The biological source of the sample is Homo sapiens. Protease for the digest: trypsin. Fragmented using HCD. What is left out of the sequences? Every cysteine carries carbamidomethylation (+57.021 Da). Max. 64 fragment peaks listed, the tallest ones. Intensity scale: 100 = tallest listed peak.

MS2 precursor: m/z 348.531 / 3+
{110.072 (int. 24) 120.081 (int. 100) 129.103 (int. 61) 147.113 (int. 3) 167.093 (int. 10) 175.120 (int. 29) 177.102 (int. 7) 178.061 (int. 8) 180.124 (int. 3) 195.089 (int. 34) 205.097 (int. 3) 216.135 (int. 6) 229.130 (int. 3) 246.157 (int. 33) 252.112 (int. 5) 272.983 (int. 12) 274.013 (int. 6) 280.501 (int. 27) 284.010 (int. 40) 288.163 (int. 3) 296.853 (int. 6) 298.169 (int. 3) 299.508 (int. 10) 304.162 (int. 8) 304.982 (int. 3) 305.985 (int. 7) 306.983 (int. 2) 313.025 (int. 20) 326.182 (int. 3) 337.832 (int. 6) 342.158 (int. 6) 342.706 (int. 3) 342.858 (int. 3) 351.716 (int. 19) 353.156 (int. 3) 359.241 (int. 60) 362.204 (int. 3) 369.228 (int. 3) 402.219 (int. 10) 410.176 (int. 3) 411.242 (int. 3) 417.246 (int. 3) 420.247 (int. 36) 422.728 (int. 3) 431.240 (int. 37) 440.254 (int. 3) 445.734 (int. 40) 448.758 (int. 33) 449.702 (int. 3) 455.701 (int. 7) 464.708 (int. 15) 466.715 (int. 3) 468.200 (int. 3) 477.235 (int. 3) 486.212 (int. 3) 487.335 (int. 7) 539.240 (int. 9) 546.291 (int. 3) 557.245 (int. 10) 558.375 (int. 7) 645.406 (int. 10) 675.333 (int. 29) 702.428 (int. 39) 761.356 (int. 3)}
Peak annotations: [(175.120, "y1"), (246.157, "y2"), (359.241, "y3"), (180.124, "y3²⁺"), (487.335, "y4"), (558.375, "y5"), (645.406, "y6"), (702.428, "y7"), (351.716, "y7²⁺"), (420.247, "y8²⁺"), (280.501, "y8³⁺"), (448.758, "y9²⁺"), (299.508, "y9³⁺"), (205.097, "b2"), (342.158, "b3"), (486.212, "b5"), (557.245, "b6"), (229.130, "y2-NH3"), (411.242, "y8-H2O²⁺"), (468.200, "b5-H2O"), (539.240, "b6-H2O"), (177.102, "a2"), (342.858, "p-NH3³⁺"), (167.093, "internal GH-CO"), (195.089, "internal GH"), (252.112, "internal GHG"), (353.156, "internal HGSA"), (110.072, "imm. H"), (120.081, "imm. F")]
Ranking:
1) FGHGSAKLAR - 99%
Mods: none
Chemical formula: C46H74N16O12
Monoisotopic mass: 1042.5672 Da
Share of listed intensity explained: 59%
Bond coverage: 9 of 9
Organism: Homo sapiens
Observed mass: 1042.571 Da
Stretches of unproven order: none